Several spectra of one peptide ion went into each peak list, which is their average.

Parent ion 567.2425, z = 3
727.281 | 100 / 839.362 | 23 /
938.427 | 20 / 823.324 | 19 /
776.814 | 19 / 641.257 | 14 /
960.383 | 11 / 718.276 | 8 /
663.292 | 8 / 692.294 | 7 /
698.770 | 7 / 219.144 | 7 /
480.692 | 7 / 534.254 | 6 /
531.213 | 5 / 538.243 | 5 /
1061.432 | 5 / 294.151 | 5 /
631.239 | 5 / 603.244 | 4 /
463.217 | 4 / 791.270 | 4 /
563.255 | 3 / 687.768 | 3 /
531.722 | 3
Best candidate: FVGDGYTHC[+57.0215]EASGSGR
Confidence in the match: almost certain, 99%
Modified residues: carbamidomethylation on C9
Calculated monoisotopic mass: 1698.7056 Da
Backbone bonds with an ion: 10 of 15
Residues the ladder does not order: G5-Y6, S12-R16
Fragment annotation: [(219.14, "a2"), (463.22, "y5"), (480.69, "y9²⁺"), (531.21, "y10²⁺"), (531.72, "y10²⁺ M+1"), (534.25, "y6"), (641.26, "y12²⁺"), (663.29, "y7"), (698.77, "y13²⁺"), (718.28, "y14-H2O²⁺"), (727.28, "y14²⁺"), (776.81, "y15²⁺"), (823.32, "y8"), (960.38, "y9"), (1061.43, "y10")]

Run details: Biological source: Zea mays. Fragmented by CID.